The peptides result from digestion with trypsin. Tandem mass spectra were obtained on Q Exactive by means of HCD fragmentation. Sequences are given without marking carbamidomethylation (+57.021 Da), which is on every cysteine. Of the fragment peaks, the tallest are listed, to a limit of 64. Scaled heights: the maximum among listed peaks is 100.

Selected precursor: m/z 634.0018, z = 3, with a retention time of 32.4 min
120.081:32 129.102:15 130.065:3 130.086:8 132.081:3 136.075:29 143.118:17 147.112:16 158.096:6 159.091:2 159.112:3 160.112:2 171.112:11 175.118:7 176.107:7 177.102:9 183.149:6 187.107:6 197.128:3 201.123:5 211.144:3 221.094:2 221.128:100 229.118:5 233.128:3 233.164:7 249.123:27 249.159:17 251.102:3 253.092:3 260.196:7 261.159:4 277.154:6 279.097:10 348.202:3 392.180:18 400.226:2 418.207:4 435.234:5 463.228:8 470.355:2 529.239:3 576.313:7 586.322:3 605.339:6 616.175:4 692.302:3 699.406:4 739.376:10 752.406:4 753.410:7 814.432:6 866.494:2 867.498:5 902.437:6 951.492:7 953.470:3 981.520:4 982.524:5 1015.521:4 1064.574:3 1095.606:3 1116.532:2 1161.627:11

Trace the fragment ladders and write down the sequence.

Charge 3+ and m/z 634.0018 put the neutral mass of the precursor at 1898.984 Da.

Take water plus a proton (19.018) as the start and read the y series from the C-terminus:
y1 147.112: +128.094 = K
y2 260.196: +113.084 = L/I
y4 586.322: +326.126 = possibly Y + Y
y5 699.406: +113.084 = L/I
y6 814.432: +115.026 = D
y7 951.492: +137.060 = H
y8 1064.574: +113.082 = L/I
y9 1161.627: +97.053 = P
From the last y ion to the intact peptide (MH+): 738.36 = residues not identified by this step

These singly charged ions give only part of the sequence: [738.36 Da]PLHDL[326.126 Da]LK. Mass does not tell L from I, so L stands for either.

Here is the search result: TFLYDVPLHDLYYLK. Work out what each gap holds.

Gap 738.36 -> TFLYDV (738.359)
Gap 326.126 -> YY (326.127)
The whole peptide comes to 1898.982 Da, against 1898.984 measured.

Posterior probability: 0.99
Peak identities: a2 (221.128); imm(F) (120.081); imm(Y) (136.075); b2 (249.123); int. LYD (392.180); int. LY-CO (249.159); y1 (147.112); y1-H2O (129.102); y9 (1161.627); int. YD (279.097); int. PLHDLY (739.376); int. PLHD (463.228); y1-NH3 (130.086); int. PLHDL (576.313); y2 (260.196); int. FL-CO (233.164); y7 (951.492); int. LY (277.154); int. PL-CO (183.149); y6 (814.432); int. DL-CO (201.123); int. DL (229.118); y5 (699.406); int. FL (261.159); int. PL (211.144); y8 (1064.574); int. HD (253.092); int. YD-CO (251.102); int. VP (197.128); y4 (586.322); int. PLH (348.202); int. HDLY (529.239)